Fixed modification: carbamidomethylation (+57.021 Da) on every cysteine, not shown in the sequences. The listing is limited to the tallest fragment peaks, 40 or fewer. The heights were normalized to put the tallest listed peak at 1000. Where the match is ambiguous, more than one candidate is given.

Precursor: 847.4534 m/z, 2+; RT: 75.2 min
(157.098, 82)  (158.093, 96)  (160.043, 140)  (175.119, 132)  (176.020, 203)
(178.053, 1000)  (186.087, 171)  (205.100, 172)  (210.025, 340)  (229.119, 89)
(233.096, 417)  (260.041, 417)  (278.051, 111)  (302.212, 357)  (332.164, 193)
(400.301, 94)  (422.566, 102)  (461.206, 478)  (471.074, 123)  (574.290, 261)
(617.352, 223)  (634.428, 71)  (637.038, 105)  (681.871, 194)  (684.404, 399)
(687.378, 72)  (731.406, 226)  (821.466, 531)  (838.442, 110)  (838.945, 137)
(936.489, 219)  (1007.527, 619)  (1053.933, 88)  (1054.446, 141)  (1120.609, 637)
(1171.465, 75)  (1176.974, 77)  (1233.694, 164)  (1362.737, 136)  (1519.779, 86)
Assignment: TMVEIIADHPAELVR - near certain, 99%
PTMs: none
Calculated mass: 1692.8869 Da
Mass error: +3.2 ppm
Cleavages seen: 9 of 14
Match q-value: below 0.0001
Protein match: Runt-related transcription factor 2 (RUNX2, Q13950)
Species: Homo sapiens
Observed mass: 1692.892 Da
Order taken from the database: T1-M2, P10-V14
Labelled peaks:
(157.098, 82) [?]  (158.093, 96) [y1-NH3]  (160.043, 140) [?]  (175.119, 132) [y1]  (176.020, 203) [?]
(178.053, 1000) [?]  (186.087, 171) [?]  (205.100, 172) [a2]  (210.025, 340) [?]  (229.119, 89) [internal-VE]
(233.096, 417) [b2]  (260.041, 417) [?]  (278.051, 111) [?]  (302.212, 357) [?]  (332.164, 193) [b3]
(400.301, 94) [?]  (422.566, 102) [?]  (461.206, 478) [b4]  (471.074, 123) [?]  (574.290, 261) [b5]
(617.352, 223) [y11^2]  (634.428, 71) [?]  (637.038, 105) [?]  (681.871, 194) [y12^2]  (684.404, 399) [y6]
(687.378, 72) [b6]  (731.406, 226) [y13^2]  (821.466, 531) [y7]  (838.442, 110) [precursor-H2O^2]  (838.945, 137) [precursor-NH3^2]
(936.489, 219) [y8]  (1007.527, 619) [y9]  (1053.933, 88) [?]  (1054.446, 141) [?]  (1120.609, 637) [y10]
(1171.465, 75) [?]  (1176.974, 77) [?]  (1233.694, 164) [y11]  (1362.737, 136) [y12]  (1519.779, 86) [b14]

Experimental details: Organism of origin: Homo sapiens. Conditions of this sample: strain: NB4; material: cells; extract: neutravidin pulldown of biotinylated proteins; method: BioID, label-free DDA, Q Exactive HF-X. Cleavage enzyme: trypsin. Peptides were fragmented with HCD.